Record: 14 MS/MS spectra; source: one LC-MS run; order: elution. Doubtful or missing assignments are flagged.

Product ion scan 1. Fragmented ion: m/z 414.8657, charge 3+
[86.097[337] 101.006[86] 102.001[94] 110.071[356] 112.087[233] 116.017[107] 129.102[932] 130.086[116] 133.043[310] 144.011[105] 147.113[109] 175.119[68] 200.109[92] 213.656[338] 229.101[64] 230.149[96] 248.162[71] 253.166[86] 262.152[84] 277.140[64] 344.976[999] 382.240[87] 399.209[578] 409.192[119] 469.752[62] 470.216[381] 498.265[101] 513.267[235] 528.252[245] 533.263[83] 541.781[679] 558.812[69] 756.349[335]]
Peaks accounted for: no ion series assigned
Ranked matches: unidentified

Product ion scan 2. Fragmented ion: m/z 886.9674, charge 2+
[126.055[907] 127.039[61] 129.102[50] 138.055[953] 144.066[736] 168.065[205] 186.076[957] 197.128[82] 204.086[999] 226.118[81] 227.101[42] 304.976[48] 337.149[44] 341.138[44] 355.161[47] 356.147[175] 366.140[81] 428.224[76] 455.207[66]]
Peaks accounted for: no ion series assigned
Ranked matches: no reliable match

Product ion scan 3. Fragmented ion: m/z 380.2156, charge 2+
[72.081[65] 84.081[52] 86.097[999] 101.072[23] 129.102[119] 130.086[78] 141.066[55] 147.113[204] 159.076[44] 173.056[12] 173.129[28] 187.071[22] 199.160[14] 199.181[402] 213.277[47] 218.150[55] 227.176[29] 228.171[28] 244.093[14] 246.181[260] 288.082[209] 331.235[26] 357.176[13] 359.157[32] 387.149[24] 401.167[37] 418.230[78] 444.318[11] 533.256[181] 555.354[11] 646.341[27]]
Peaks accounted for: 147.11 -> y(1) +K | 246.18 -> y(2) +V | 418.23 -> y(4) +GD | 533.26 -> y(5) +D | 646.34 -> y(6) +I | 227.18 -> b(2) +LI | 129.10 -> y(1)-H2O | 130.09 -> y(1)-NH3 | 228.17 -> y(2)-H2O | 199.18 -> a(2) | 173.06 -> int(DG) | 288.08 -> int(DGD) | 387.15 -> int(DGDV) | 401.17 -> int(IDGD) | 72.08 -> V immonium | 84.08 -> K-NH3 immonium | 86.10 -> L/I immonium
Ranked matches:
* LIDGDVK | 90%
Modified residues: none | Precursor error: -1.0 ppm | Share of listed intensity explained: 88%

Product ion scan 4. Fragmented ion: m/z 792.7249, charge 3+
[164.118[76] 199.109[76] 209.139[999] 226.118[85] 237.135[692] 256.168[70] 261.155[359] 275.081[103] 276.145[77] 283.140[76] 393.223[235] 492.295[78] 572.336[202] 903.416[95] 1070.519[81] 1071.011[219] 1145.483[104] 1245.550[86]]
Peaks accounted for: 261.16 -> y(2) +NK | 572.34 -> y(5) +PTI | 1070.52 -> y(19) 2+ | 237.14 -> b(2) +HV | 393.22 -> b(4) +GV | 492.30 -> b(5) +V | 276.15 -> b(3)-H2O | 209.14 -> a(2) | 199.11 -> int(PT) | 256.17 -> int(VGV)
Ranked matches:
* HVGVVGQC[Carbamidomethyl]ERPAQC[Carbamidomethyl]PEPTINK | 90%
Modified residues: carbamidomethylation on C8 and carbamidomethylation on C14 | Precursor error: +2.3 ppm | Share of listed intensity explained: 77% | Protein's organism: Dreissena polymorpha

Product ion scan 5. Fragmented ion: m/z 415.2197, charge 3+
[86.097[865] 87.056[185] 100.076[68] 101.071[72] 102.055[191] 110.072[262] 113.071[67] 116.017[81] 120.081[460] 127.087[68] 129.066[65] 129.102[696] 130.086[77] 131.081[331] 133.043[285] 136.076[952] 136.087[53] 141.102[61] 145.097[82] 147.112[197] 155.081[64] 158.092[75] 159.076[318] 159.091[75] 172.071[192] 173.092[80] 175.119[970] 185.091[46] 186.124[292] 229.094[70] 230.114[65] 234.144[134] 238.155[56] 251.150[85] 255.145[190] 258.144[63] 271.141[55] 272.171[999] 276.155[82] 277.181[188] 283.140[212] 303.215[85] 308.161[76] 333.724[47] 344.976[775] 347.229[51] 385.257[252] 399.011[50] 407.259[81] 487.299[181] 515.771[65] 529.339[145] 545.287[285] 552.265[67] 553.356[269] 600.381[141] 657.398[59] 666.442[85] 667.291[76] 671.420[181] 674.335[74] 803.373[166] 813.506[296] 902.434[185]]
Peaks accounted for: 175.12 -> y(1) +R | 272.17 -> y(2) +P | 385.26 -> y(3) +L | 545.29 -> y(4) +C[Carbamidomethyl] | 674.34 -> y(5) +E | 803.37 -> y(6) +E | 902.43 -> y(7) +V | 515.77 -> y(8) 2+ +K | 158.09 -> y(1)-NH3 | 255.15 -> y(2)-NH3 | 87.06 -> a(1) | 186.12 -> a(2) | 86.10 -> L/I immonium | 102.06 -> E immonium | 133.04 -> C(cam) immonium
Ranked matches:
* NVKVEEC[Carbamidomethyl]LPR | 99%
Modified residues: carbamidomethylation on C7 | Precursor error: -1.4 ppm | Share of listed intensity explained: 39% | Protein's organism: Dreissena polymorpha

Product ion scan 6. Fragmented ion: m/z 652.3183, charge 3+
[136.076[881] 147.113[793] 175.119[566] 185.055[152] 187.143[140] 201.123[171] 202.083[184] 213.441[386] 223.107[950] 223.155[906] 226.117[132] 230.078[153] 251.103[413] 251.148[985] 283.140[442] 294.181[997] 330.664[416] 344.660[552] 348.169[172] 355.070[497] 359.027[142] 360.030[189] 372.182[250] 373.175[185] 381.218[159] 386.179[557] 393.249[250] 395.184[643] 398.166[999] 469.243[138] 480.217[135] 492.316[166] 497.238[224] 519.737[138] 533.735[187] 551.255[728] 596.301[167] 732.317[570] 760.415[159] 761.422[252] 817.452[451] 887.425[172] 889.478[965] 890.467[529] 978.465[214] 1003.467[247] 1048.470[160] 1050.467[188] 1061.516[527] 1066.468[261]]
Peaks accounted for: no ion series assigned
Ranked matches: unknown

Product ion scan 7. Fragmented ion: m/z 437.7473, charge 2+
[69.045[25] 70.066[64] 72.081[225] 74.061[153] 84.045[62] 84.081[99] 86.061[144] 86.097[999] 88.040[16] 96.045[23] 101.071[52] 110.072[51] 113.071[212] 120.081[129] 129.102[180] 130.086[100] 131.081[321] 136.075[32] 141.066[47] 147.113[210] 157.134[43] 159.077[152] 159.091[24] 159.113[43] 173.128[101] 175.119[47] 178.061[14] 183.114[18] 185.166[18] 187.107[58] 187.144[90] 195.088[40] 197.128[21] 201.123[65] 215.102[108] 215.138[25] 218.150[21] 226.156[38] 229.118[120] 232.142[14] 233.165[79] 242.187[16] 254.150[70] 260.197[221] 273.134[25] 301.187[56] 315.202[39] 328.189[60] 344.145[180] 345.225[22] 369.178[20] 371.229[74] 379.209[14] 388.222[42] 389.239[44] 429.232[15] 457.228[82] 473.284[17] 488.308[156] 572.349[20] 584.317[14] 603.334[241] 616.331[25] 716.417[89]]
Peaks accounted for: no ion series assigned
Ranked matches: unidentified

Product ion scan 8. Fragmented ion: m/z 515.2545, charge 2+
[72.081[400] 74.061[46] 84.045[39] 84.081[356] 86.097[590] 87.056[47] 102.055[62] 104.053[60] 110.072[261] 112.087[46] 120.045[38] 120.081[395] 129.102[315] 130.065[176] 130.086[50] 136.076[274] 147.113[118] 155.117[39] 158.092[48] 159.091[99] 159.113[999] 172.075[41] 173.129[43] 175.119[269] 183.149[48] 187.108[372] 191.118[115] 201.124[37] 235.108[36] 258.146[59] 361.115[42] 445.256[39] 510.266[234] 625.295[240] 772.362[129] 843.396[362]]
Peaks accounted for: 175.12 -> y(1) +R | 510.27 -> y(4) +TSF | 625.30 -> y(5) +D | 772.36 -> y(6) +F | 843.40 -> y(7) +A | 187.11 -> b(2) +SV | 258.15 -> b(3) +A | 158.09 -> y(1)-NH3 | 159.11 -> a(2) | 235.11 -> int(SF) | 72.08 -> V immonium | 74.06 -> T immonium | 112.09 -> R-NH3 immonium | 120.08 -> F immonium
Ranked matches:
* SVAFDTSFR | 90%
Modified residues: none | Precursor error: +1.7 ppm | Share of listed intensity explained: 56% | Protein's organism: Dreissena polymorpha

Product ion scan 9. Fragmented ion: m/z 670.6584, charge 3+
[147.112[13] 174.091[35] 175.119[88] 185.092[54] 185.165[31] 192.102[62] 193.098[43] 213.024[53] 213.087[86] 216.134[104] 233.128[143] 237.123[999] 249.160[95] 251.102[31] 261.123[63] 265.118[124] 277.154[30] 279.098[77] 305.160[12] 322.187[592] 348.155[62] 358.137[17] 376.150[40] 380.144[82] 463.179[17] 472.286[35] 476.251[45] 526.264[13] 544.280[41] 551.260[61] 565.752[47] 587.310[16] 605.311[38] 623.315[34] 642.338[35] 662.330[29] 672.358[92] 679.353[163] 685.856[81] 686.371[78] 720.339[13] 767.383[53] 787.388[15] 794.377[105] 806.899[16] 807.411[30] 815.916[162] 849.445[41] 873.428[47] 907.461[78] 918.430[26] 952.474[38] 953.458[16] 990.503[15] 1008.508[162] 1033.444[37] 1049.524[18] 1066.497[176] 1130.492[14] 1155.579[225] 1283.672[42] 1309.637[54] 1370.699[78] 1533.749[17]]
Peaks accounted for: no ion series assigned
Ranked matches: no reliable match

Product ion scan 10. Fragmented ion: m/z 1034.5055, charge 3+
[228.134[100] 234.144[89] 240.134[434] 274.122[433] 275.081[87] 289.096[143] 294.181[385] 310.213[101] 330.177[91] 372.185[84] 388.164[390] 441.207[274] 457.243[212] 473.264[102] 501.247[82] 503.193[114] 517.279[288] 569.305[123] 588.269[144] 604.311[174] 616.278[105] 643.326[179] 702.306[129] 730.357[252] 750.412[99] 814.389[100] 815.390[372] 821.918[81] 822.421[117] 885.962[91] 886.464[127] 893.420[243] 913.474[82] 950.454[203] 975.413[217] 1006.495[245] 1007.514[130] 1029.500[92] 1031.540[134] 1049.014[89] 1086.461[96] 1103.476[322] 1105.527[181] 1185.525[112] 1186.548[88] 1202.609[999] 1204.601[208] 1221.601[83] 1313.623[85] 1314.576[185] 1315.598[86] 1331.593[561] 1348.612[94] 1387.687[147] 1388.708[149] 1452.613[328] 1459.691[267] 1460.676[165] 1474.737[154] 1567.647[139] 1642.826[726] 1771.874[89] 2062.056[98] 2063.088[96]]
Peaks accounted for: no ion series assigned
Ranked matches: no peptide assigned

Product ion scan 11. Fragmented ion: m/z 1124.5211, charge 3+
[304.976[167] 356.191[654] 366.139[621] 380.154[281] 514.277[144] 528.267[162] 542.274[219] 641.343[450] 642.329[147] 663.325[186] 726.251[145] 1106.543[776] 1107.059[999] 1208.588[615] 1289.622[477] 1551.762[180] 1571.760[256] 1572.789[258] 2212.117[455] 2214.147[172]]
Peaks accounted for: no ion series assigned
Ranked matches: not identified

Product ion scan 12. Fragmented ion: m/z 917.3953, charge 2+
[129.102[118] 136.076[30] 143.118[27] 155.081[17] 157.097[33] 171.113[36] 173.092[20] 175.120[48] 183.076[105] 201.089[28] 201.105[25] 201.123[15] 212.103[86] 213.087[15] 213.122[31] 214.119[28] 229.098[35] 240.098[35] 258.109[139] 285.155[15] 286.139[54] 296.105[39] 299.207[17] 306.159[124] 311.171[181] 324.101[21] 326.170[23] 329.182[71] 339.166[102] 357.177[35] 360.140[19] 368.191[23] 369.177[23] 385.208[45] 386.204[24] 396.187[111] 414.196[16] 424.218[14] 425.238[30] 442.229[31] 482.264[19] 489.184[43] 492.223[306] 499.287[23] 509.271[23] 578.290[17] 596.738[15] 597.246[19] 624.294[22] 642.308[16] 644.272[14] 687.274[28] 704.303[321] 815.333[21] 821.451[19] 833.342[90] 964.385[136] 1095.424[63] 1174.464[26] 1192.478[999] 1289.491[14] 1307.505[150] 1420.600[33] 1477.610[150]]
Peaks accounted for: no ion series assigned
Ranked matches: not identified

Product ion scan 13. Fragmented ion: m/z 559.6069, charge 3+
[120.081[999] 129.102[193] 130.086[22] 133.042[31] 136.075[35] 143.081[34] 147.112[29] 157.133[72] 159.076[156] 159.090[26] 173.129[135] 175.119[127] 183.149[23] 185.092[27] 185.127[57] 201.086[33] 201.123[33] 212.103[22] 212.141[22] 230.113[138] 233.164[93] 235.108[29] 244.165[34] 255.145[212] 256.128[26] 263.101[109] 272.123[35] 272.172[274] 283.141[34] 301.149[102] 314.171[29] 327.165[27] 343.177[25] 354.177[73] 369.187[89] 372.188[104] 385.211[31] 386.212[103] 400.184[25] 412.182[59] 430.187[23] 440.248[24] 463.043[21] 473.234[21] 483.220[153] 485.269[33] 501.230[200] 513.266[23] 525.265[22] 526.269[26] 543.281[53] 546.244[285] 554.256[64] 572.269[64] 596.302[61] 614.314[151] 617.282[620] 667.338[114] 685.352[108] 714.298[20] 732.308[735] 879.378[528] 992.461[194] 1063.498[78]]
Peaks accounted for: no ion series assigned
Ranked matches: no reliable match

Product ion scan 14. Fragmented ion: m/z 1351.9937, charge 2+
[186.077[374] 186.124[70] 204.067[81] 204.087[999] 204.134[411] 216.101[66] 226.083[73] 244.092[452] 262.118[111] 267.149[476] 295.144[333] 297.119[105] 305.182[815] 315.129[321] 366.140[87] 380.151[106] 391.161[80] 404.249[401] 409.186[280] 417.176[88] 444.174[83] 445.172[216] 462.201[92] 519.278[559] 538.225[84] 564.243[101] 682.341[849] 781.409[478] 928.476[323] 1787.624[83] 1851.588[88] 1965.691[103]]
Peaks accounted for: no ion series assigned
Ranked matches: unknown

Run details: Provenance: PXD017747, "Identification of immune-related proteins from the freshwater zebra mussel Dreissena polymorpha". Sample source (organism): Dreissena polymorpha. Digestion: trypsin. For these measurements the instrument was Q Exactive HF.